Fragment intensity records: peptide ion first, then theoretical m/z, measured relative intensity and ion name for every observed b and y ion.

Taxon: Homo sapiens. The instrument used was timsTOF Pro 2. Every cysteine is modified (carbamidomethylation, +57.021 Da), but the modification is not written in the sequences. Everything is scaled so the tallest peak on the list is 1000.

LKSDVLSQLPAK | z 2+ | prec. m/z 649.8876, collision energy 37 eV
- 242.186 = 750 = b2
- 315.203 = 857 = y3
- 428.287 = 454 = y4
- 444.245 = 648 = b4
- 543.314 = 122 = b5
- 556.345 = 673 = y5
- 643.377 = 1000 = y6
- 656.398 = 786 = b6
- 743.430 = 490 = b7
- 756.461 = 643 = y7
- 855.530 = 525 = y8
- 871.488 = 332 = b8
- 970.557 = 260 = y9
- 984.572 = 709 = b9
- 1057.589 = 352 = y10

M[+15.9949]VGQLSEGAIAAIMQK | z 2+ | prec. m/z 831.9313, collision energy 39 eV
- 406.212 = 734 = y3
- 519.296 = 779 = y4
- 545.275 = 1000 = b5
- 590.333 = 784 = y5
- 632.307 = 588 = b6
- 661.370 = 472 = y6
- 761.350 = 603 = b7
- 774.454 = 608 = y7
- 818.371 = 176 = b8
- 889.408 = 854 = b9
- 902.513 = 392 = y9
- 1031.555 = 568 = y10
- 1073.530 = 688 = b11
- 1118.587 = 603 = y11
- 1144.567 = 241 = b12
- 1231.672 = 829 = y12
- 1257.651 = 663 = b13
- 1416.752 = 693 = y14

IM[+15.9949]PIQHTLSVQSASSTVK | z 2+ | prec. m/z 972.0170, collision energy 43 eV
- 261.127 = 379 = b2
- 347.229 = 698 = y3
- 434.261 = 698 = y4
- 471.264 = 819 = b4
- 736.381 = 922 = b6
- 807.421 = 1000 = y8
- 950.513 = 819 = b8

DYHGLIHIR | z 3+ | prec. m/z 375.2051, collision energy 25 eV
- 213.135 = 1000 = y3++
- 269.677 = 759 = y4++
- 288.203 = 411 = y2
- 354.729 = 564 = y6++
- 423.259 = 764 = y7++
- 425.262 = 917 = y3
- 473.178 = 486 = b4
- 538.346 = 676 = y4
- 586.262 = 411 = b5
- 651.430 = 286 = y5
- 708.452 = 523 = y6

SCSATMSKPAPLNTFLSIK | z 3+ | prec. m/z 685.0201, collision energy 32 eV
- 335.102 = 105 = b3
- 406.139 = 629 = b4
- 460.313 = 552 = y4
- 475.707 = 899 = b9++
- 507.187 = 448 = b5
- 516.808 = 976 = y9++
- 600.853 = 508 = y11++
- 607.381 = 190 = y5
- 638.227 = 709 = b6
- 664.900 = 709 = y12++
- 708.417 = 609 = y13++
- 708.429 = 516 = y6
- 773.937 = 536 = y14++
- 822.472 = 359 = y7
- 824.461 = 689 = y15++
- 853.354 = 387 = b8
- 859.979 = 593 = y16++
- 903.495 = 1000 = y17++
- 1021.444 = 504 = b10
- 1032.609 = 347 = y9
- 1103.646 = 649 = y10
- 1200.699 = 387 = y11
- 1328.794 = 266 = y12

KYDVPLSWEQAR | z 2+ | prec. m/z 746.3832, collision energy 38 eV
- 374.215 = 717 = y3
- 407.193 = 771 = b3
- 506.261 = 699 = b4
- 689.337 = 1000 = y5
- 803.430 = 178 = b7
- 889.453 = 320 = y7
- 986.505 = 511 = y8
- 989.509 = 46 = b8
- 1085.574 = 502 = y9
- 1200.601 = 306 = y10
- 1363.664 = 119 = y11

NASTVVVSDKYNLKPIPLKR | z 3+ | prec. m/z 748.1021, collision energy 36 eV
- 374.167 = 644 = b4
- 473.235 = 436 = b5
- 513.351 = 571 = y4
- 572.304 = 375 = b6
- 671.372 = 422 = b7
- 685.438 = 578 = y11++
- 723.488 = 491 = y6
- 786.467 = 116 = y13++
- 836.001 = 1000 = y14++
- 851.583 = 694 = y7
- 873.431 = 229 = b9
- 885.535 = 688 = y15++
- 935.070 = 509 = y16++
- 1029.109 = 371 = y18++

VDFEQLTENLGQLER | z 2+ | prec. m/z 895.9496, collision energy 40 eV
- 304.162 = 903 = y2
- 362.171 = 539 = b3
- 417.246 = 466 = y3
- 491.214 = 456 = b4
- 545.304 = 510 = y4
- 602.326 = 1000 = y5
- 619.272 = 612 = b5
- 715.410 = 495 = y6
- 732.356 = 718 = b6
- 829.453 = 655 = y7
- 833.404 = 408 = b7
- 958.495 = 379 = y8
- 962.447 = 364 = b8
- 1059.543 = 694 = y9
- 1076.490 = 476 = b9
- 1172.627 = 626 = y10
- 1189.573 = 388 = b10
- 1246.595 = 908 = b11
- 1300.686 = 772 = y11
- 1429.728 = 422 = y12

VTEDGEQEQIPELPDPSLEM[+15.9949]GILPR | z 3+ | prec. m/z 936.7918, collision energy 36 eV
- 385.256 = 465 = y3
- 498.340 = 116 = y4
- 564.808 = 672 = y10++
- 670.848 = 793 = y12++
- 702.397 = 768 = y6
- 840.437 = 1000 = y15++
- 888.358 = 818 = b8
- 1016.417 = 545 = b9
- 1031.555 = 379 = y9
- 1129.501 = 460 = b10
- 1340.688 = 328 = y12
- 1680.760 = 318 = b15

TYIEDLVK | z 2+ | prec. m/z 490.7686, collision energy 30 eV
- 246.181 = 800 = y2
- 474.292 = 634 = y4
- 507.245 = 1000 = b4
- 603.335 = 507 = y5
- 622.272 = 493 = b5
- 716.419 = 854 = y6
- 735.356 = 868 = b6
- 834.424 = 498 = b7

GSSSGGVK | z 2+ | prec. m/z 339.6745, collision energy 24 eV
- 303.203 = 490 = y3
- 360.224 = 264 = y4
- 433.168 = 476 = b6
- 447.256 = 1000 = y5
- 534.288 = 774 = y6

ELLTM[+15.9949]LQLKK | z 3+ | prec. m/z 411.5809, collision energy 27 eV
- 243.134 = 962 = b2
- 275.208 = 913 = y2
- 388.292 = 831 = y3
- 388.739 = 1000 = y6++
- 776.470 = 831 = y6
- 877.518 = 763 = y7

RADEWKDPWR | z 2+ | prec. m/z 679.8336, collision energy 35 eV
- 343.172 = 771 = b3
- 458.251 = 1000 = y3
- 472.215 = 658 = b4
- 573.278 = 421 = y4
- 658.294 = 88 = b5
- 901.416 = 796 = b7
- 1016.495 = 562 = y7

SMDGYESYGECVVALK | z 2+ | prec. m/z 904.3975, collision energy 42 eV
- 260.197 = 480 = y2
- 331.234 = 520 = y3
- 391.128 = 643 = b4
- 430.302 = 1000 = y4
- 529.371 = 360 = y5
- 554.192 = 435 = b5
- 683.234 = 192 = b6
- 689.401 = 282 = y6
- 770.266 = 305 = b7
- 818.444 = 195 = y7
- 875.466 = 435 = y8
- 933.329 = 52 = b8
- 990.351 = 279 = b9
- 1038.529 = 318 = y9
- 1119.394 = 198 = b10
- 1125.561 = 166 = y10
- 1254.604 = 42 = y11
- 1279.424 = 422 = b11
- 1417.667 = 214 = y12